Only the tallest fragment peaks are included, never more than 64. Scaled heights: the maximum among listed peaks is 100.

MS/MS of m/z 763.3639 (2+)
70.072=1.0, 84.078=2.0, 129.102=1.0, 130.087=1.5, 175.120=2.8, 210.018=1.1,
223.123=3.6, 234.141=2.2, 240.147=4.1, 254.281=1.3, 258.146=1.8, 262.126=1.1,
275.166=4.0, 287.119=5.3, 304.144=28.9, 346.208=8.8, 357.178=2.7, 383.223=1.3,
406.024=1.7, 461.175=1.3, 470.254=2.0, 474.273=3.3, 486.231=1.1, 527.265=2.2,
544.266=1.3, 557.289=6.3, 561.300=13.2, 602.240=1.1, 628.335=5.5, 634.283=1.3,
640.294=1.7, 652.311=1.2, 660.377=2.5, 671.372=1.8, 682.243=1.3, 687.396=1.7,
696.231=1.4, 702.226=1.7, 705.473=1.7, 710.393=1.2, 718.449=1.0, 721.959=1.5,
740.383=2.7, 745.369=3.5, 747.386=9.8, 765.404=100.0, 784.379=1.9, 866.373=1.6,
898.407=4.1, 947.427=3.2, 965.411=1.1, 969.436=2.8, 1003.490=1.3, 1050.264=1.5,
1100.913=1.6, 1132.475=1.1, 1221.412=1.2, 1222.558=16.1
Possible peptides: {"M[Oxidation]RPGVAC[Trioxidation]SVSQAQK": "probable"}
Modifications: oxidation on M1 and trioxidation on C7; Chemical formula: C59H104N20O23S2; Explained intensity: 42%; Source protein: Large ribosomal subunit protein uL6 (RPL9, P32969); Position in protein: 128-141; Neutral mass: 1524.713 Da; Stretches of unproven order: M1-R2, P3-V5, Q13-K14
Peaks accounted for: {"129.102": "y1-H2O", "130.087": "y1-NH3", "240.147": "b2-CH4SO", "258.146": "y2-NH3", "275.166": "y2", "287.119": "b2-NH3", "304.144": "b2", "346.208": "y3", "474.273": "y4", "544.266": "y5-NH3", "557.289": "b5", "561.300": "y5", "628.335": "b6", "660.377": "y6", "747.386": "y7", "898.407": "y8", "965.411": "b9", "969.436": "y9", "1222.558": "y12"}

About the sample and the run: Species of origin: Homo sapiens. Peptides were produced with trypsin as the protease. Ion dissociation was performed by CID.